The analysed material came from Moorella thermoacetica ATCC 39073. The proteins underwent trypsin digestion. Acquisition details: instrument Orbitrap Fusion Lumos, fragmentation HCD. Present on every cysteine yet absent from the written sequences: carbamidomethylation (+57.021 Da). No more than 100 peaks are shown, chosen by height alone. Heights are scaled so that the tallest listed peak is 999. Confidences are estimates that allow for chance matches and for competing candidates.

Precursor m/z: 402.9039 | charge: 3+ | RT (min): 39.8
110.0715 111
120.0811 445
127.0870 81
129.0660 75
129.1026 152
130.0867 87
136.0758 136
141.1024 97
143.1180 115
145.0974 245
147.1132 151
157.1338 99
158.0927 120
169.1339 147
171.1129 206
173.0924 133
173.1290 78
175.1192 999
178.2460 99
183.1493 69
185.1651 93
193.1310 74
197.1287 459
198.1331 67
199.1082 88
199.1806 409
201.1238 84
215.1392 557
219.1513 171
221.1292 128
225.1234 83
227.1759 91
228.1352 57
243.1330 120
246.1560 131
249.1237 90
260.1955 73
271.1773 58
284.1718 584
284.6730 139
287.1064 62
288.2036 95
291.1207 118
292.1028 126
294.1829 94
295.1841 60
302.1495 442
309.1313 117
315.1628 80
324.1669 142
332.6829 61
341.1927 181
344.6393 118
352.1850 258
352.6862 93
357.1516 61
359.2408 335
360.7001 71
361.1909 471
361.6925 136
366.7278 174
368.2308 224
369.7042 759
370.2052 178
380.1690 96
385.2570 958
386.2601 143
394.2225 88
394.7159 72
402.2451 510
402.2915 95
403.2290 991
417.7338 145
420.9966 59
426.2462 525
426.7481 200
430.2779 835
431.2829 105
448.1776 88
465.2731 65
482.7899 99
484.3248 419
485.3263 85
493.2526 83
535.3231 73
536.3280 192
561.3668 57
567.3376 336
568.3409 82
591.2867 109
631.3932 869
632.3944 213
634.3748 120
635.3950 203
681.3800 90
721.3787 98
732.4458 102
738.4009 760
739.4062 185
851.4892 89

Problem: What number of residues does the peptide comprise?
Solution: Length: 11 residues.

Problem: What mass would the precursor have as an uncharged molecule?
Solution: First m/z − 1.00728, then × 3: 1205.690 Da.

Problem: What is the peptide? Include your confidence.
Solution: ELLIGNHALAR
P(correct): 0.99

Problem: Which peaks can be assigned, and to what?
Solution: 110.0715 [H immonium], 143.1180 [int IG-28], 158.0927 [y1-17], 171.1129 [int IG], 175.1192 [y1], 199.1806 [int LL-28], 215.1392 [a2], 225.1234 [b2-18], 227.1759 [int LL], 243.1330 [b2], 246.1560 [y2], 284.1718 [y5^2], 284.6730 [y5^2 isotope], 309.1313 [int GNH], 332.6829 [y6-17^2], 341.1927 [y6^2], 359.2408 [y3], 361.1909 [y7-17^2], 361.6925 [y7-17^2 isotope], 369.7042 [y7^2], 370.2052 [y7^2 isotope], 380.1690 [int GNHA], 417.7338 [y8-17^2], 426.2462 [y8^2], 426.7481 [y8^2 isotope], 430.2779 [y4], 431.2829 [y4 isotope], 482.7899 [y9^2], 567.3376 [y5], 568.3409 [y5 isotope], 681.3800 [y6], 721.3787 [y7-17], 738.4009 [y7], 739.4062 [y7 isotope], 851.4892 [y8]

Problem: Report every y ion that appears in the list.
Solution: y1, y2, y3, y4, y5, y6, y7, y8 and y9.